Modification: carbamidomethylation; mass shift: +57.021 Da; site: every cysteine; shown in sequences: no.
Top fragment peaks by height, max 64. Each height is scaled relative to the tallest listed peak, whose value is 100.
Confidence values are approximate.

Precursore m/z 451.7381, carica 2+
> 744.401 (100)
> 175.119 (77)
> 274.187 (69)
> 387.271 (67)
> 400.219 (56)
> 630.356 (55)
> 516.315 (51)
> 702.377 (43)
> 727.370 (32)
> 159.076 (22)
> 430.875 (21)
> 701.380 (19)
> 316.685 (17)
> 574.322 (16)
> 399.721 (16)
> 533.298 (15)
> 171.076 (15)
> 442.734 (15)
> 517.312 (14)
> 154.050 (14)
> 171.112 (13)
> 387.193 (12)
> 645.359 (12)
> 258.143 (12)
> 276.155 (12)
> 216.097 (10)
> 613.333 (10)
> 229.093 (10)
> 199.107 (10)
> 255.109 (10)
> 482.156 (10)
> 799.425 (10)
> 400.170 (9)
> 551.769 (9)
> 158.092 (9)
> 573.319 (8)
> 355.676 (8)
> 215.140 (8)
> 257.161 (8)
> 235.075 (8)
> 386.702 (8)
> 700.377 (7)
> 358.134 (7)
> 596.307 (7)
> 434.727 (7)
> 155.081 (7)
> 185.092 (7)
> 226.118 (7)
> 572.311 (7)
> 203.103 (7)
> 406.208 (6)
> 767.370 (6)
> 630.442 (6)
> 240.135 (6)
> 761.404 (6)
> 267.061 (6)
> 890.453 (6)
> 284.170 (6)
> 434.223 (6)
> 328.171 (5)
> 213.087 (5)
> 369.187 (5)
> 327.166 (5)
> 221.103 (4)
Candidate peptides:
  GTNNEIVR [99%]
Mods: none
Theoretical neutral mass: 901.4617 Da
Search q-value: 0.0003
Taxon: Aquifex aeolicus
Residues the ladder does not order: G1-T2
Marked peaks: 175.119 = y1 | 274.187 = y2 | 387.271 = y3 | 516.315 = y4 | 630.356 = y5 | 744.401 = y6 | 159.076 = b2 | 158.092 = y1-NH3 | 257.161 = y2-NH3 | 613.333 = y5-NH3 | 727.370 = y6-NH3 | 255.109 = b3-H2O | 442.734 = precursor-H2O^2+ | 216.097 = int. TN | 229.093 = int. NN | 358.134 = int. NNE

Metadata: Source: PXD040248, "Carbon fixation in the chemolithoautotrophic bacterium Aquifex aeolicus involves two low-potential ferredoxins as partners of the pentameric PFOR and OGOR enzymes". The sample was prepared from Aquifex aeolicus. Protein cleavage by trypsin. Run on Q Exactive, fragmented with HCD.